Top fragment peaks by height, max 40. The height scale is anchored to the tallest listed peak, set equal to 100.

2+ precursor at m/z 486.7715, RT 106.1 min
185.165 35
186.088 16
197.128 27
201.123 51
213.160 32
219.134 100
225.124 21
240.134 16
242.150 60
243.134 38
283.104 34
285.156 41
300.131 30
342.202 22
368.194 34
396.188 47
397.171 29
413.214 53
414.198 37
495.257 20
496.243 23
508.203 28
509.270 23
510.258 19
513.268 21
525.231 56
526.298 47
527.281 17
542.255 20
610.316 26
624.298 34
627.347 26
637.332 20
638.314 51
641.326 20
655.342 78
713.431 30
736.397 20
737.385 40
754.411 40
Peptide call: LQGNLEVLS
Confidence: 95%
Not ruled out: nothing close
Chemical formula: C42H73N11O15
Monoisotopic mass: 971.5288 Da
Precursor mass error: -0.3 ppm
Bond coverage: 5 of 8
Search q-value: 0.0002
Neutral mass: 971.528 Da
Fragment assignments: 219.134: y2, 242.150: b2, 413.214: b4, 526.298: b5, 655.342: b6, 754.411: b7, 201.123: y2-H2O, 225.124: b2-NH3, 396.188: b4-NH3, 509.270: b5-NH3, 637.332: b6-H2O, 638.314: b6-NH3, 736.397: b7-H2O, 737.385: b7-NH3, 627.347: a6, 185.165: internal VL-CO, 186.088: internal QG, 213.160: internal VL, 243.134: internal LE, 285.156: internal GNL, 300.131: internal QGN, 342.202: internal LEV, 414.198: internal GNLE

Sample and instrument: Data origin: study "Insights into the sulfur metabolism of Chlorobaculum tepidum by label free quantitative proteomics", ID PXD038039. Source organism: Chlorobaculum tepidum TLS. Experimental condition: material: whole cell lysate; time: 40 hours post incubation. Enzymatic digestion was performed using trypsin. Fragmentation by HCD.